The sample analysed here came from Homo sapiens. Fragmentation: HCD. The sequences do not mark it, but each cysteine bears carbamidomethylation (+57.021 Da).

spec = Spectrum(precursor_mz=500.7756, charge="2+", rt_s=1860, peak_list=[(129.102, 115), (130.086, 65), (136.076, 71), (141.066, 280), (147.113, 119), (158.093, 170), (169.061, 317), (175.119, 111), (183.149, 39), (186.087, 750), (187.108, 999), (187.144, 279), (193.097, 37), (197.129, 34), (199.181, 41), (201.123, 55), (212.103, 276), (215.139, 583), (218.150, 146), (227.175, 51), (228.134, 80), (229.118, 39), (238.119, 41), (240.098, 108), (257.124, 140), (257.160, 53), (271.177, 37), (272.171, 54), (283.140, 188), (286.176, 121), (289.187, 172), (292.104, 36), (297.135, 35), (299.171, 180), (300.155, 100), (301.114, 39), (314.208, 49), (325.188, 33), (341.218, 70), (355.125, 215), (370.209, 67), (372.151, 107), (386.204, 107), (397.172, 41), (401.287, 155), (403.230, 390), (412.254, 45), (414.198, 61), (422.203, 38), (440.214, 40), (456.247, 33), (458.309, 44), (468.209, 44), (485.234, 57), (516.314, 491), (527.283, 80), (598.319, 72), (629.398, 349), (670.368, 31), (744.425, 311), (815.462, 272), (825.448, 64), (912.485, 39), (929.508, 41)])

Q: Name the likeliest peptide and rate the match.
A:
1. ANADIINAAK (very high, 99%)

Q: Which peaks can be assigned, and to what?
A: 129.10: y1-H2O, 130.09: y1-NH3, 147.11: y1, 158.09: a2, 169.06: b2-NH3, 186.09: b2, 199.18: int(II-CO), 201.12: y2-NH3, 218.15: y2, 227.18: int(II), 228.13: int(IN), 229.12: int(DI), 240.10: b3-NH3, 257.12: b3, 271.18: y3-H2O, 289.19: y3, 299.17: int(INA), 300.16: int(ADI), 301.11: int(NAD), 341.22: int(IIN), 355.13: b4-NH3, 370.21: int(INAA), 372.15: b4, 386.20: y4-NH3, 403.23: y4, 412.25: int(IINA), 414.20: int(NADI), 456.25: y9-H2O^2, 468.21: b5-NH3, 485.23: b5, 516.31: y5, 598.32: b6, 629.40: y6, 744.43: y7, 815.46: y8, 912.49: y9-NH3, 929.51: y9

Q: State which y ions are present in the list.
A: y1, y2, y3, y4, y5, y6, y7, y8 and y9.

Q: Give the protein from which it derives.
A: Cytochrome b-c1 complex subunit 2, mitochondrial (UQCRC2, P22695), residues 420 to 429.

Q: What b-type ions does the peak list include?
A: b2, b3, b4, b5 and b6.